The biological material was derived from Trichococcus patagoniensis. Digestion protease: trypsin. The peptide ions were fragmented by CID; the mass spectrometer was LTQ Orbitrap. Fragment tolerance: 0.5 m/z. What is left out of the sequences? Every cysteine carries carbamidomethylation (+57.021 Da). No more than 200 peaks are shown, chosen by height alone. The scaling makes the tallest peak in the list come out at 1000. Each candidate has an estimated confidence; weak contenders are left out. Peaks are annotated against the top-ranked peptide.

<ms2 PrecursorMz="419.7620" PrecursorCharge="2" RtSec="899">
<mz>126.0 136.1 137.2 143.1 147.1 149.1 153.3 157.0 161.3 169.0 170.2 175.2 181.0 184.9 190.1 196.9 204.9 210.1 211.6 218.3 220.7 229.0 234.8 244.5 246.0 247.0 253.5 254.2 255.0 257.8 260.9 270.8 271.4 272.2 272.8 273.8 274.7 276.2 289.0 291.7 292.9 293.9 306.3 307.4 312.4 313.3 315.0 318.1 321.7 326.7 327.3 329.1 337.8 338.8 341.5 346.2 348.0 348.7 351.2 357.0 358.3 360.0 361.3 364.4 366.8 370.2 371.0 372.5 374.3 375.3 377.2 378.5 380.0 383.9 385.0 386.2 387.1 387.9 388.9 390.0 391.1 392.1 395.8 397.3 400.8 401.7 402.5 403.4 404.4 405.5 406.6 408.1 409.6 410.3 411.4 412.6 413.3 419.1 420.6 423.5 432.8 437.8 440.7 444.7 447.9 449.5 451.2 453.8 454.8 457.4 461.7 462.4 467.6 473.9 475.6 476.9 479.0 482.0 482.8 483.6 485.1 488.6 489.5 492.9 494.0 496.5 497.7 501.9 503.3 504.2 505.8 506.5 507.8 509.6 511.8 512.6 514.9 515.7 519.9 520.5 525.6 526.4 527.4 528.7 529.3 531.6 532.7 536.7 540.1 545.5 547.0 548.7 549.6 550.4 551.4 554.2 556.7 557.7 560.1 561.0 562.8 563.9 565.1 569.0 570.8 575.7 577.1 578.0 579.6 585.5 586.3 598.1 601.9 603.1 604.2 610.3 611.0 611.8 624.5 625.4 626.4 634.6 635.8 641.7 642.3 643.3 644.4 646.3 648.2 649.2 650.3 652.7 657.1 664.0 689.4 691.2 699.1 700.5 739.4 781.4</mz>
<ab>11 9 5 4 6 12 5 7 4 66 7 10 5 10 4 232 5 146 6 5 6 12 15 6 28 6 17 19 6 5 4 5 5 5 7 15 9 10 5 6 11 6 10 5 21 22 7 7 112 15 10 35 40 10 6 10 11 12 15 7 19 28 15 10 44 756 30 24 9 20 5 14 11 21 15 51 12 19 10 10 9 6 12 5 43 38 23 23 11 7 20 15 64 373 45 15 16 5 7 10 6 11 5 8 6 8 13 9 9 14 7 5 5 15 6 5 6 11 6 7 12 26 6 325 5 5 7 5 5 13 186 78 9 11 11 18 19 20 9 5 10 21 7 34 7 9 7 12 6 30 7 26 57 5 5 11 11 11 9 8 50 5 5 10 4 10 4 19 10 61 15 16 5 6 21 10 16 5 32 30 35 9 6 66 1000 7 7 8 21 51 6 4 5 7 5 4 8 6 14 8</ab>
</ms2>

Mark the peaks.
545.5 (y5) | 642.3 (y6) | 321.7 (y6++) | 370.2 (y7++) | 196.9 (b2) | 624.5 (y6-H2O) | 169.0 (a2) | 410.3 (p-H2O++) | 643.3 (y6 iso1)

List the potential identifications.
VPPGTIVR
Probability: 0.99